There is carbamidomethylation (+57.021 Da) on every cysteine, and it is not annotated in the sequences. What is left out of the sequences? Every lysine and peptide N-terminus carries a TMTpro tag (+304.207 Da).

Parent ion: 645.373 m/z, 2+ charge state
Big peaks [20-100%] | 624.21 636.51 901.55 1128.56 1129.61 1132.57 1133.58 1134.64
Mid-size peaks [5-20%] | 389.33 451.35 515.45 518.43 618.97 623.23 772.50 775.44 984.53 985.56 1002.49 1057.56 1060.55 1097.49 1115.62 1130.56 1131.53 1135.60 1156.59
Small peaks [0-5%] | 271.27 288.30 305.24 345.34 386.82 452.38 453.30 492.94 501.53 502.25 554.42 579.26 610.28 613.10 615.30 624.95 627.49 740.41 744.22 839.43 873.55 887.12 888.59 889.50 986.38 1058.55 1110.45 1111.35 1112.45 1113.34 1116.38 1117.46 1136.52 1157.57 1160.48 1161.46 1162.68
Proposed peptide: PLQEETLR
Est. probability: 99%
Formula: C50[13C]7H97N13[15N]2O18
Calculated mass: 1288.7312 Da
Backbone bonds with an ion: 6 of 7
Source protein: Tubby-related protein 1 (Tulp1, Q9Z273)
Residues the ladder does not order: Q3-E4
Ion assignments:
636.51: precursor-18^2
901.55: b5
772.50: b4
518.43: y4
985.56: b6-17
1115.62: b7
389.33: y3
1002.49: b6
515.45: b2
984.53: b6-18
775.44: y6
888.59: y7
288.30: y2
986.38: b6-17 isotope
271.27: y2-17

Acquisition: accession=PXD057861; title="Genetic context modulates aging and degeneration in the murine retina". Origin (species): Mus musculus. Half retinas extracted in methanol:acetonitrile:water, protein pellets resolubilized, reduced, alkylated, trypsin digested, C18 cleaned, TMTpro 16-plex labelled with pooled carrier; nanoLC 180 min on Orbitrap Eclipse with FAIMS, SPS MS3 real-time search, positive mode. Proteolysis: trypsin. Which instrument and fragmentation? Orbitrap Eclipse and CID. Expect fragment mass errors of up to 0.5 m/z.